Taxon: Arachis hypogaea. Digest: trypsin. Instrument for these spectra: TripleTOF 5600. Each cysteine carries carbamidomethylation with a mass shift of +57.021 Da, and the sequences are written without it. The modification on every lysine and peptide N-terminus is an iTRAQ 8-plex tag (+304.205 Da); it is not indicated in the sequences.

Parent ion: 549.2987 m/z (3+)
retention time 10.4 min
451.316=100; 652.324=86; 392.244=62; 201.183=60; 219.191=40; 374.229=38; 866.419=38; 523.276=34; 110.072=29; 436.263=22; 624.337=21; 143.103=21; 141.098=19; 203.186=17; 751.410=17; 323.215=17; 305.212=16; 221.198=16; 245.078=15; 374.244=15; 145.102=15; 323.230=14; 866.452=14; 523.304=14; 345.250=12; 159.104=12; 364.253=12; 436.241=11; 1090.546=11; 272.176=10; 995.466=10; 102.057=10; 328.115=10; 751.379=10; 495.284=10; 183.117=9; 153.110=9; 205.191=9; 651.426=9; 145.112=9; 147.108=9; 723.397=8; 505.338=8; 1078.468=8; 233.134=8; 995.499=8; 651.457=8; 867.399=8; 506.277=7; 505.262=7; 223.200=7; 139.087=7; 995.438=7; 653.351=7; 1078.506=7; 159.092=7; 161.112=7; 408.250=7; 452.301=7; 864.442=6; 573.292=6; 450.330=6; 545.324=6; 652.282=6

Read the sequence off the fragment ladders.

The 3+ precursor ion, m/z 549.2987, has neutral mass 1644.874 Da.

Reading from the N-terminal end, the b series starts at a proton (1.007):
b1 392.244: +391.237 = S with the terminal +304.21
b2 523.276: +131.032 = M
b3 652.324: +129.048 = E
b4 751.410: +99.086 = V
b5 866.419: +115.009 = D
b6 995.466: +129.047 = E
Step from the final b ion to the whole peptide (MH+ - H2O): 632.40 = an unassigned stretch

Partial sequence: SMEVDE[632.40 Da].

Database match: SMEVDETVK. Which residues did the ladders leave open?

- TVK[+304.2054]: calculated 632.416, observed 632.40
Its calculated mass is 1644.885 Da, and the precursor gives 1644.874.

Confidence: firm
Ion assignments:
305.212	whole tag
364.253	a_1
392.244	b_1
451.316	y_1
495.284	a_2
523.276	b_2
624.337	a_3
651.426	y_3
652.324	b_3
723.397	a_4
751.410	b_4
866.419	b_5
995.466	b_6
1078.506	b_7-18